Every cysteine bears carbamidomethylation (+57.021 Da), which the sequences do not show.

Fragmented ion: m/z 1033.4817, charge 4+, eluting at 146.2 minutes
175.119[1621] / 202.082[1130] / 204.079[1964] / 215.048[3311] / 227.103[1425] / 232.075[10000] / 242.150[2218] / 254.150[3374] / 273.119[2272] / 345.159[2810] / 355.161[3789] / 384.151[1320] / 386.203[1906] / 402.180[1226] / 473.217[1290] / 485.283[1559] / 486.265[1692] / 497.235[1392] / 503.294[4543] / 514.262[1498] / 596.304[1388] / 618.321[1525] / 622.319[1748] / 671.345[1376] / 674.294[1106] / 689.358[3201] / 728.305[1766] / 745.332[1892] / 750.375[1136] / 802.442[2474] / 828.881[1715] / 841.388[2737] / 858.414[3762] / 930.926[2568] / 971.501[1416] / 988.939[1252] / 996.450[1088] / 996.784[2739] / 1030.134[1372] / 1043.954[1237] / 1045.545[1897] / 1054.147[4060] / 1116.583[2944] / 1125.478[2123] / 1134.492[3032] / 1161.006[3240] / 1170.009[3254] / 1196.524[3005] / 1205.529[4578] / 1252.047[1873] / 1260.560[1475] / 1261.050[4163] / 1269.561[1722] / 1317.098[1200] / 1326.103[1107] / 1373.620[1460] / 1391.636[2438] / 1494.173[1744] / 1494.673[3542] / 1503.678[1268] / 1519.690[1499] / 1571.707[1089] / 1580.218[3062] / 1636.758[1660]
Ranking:
- ACLQNSAIIATPEQ[-17.0265]LQAAYEDGFHQCDAGWLADQTVR - 65%
- ACLQNSAIIATPEQLQ[-17.0265]AAYEDGFHQCDAGWLADQTVR - 5%
Observed mass: 4129.898 Da
Ion assignments, assuming the first: 175.119 = y(1), 503.294 = y(4), 618.321 = y(5), 689.358 = y(6), 802.442 = y(7), 1045.545 = y(9), 1116.583 = y(10), 1391.636 = y(12), 1519.690 = y(13), 828.881 = y(14)++, 930.926 = y(16)++, 1134.492 = y(19)++, 1170.009 = y(20)++, 1205.529 = y(21)++, 1269.561 = y(22)++, 1326.103 = y(23)++, 1494.673 = y(26)++, 996.784 = y(26)+++, 1054.147 = y(28)+++, 232.075 = b(2), 345.159 = b(3), 473.217 = b(4), 674.294 = b(6), 745.332 = b(7), 858.414 = b(8), 971.501 = b(9), 485.283 = y(4)-H2O, 486.265 = y(4)-NH3, 671.345 = y(6)-H2O, 1373.620 = y(12)-H2O, 1043.954 = y(18)-H2O++, 1125.478 = y(19)-H2O++, 1161.006 = y(20)-H2O++, 1196.524 = y(21)-H2O++, 1260.560 = y(22)-H2O++, 1261.050 = y(22)-NH3++, 1317.098 = y(23)-H2O++, 1571.707 = y(28)-H2O++, 728.305 = b(7)-NH3, 841.388 = b(8)-NH3, 204.079 = a(2), 202.082 = internal NS, 227.103 = internal PE, 242.150 = internal LQ, 273.119 = internal NSA, 386.203 = internal NSAI, 402.180 = internal CLQ

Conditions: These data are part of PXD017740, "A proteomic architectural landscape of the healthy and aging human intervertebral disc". The sample comes from Homo sapiens. The sample: material: intervertebral disc; extract: 4M guanidine hydrochloride extract, tryptic peptides; fraction: high pH reversed-phase fraction 2. The enzyme used for digestion was trypsin. Instrument and fragmentation method: Orbitrap Fusion Lumos, HCD.